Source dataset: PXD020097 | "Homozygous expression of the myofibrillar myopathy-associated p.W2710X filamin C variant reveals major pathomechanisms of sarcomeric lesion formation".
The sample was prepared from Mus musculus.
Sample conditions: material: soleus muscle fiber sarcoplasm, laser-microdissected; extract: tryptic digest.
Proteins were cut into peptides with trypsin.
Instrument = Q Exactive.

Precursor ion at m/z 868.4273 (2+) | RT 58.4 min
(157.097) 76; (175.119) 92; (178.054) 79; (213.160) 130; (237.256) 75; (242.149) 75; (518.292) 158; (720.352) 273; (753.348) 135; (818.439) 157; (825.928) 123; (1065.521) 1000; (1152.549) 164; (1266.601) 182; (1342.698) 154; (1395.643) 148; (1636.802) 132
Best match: VLQENSPTFSDLTER - firm, 99%
Mods: none | Formula: C74H118N20O28 | Monoisotopic mass: 1734.8424 Da | Error: -1.4 ppm | Bond coverage: 9 of 14 | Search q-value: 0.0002 | From protein: Myopalladin (Mypn, Q5DTJ9) | Residues: 189-203 | Organism: Mus musculus | Residues the ladder does not order: P7-F9, S10-D11, L12-E14
Identified fragments:
mz,ion
175.119,y1+
518.292,y4+
720.352,y6+
1065.521,y9+
1152.549,y10+
1266.601,y11+
1395.643,y12+
1636.802,y14+
213.160,b2+
753.348,y13-H2O++
242.149,internal LQ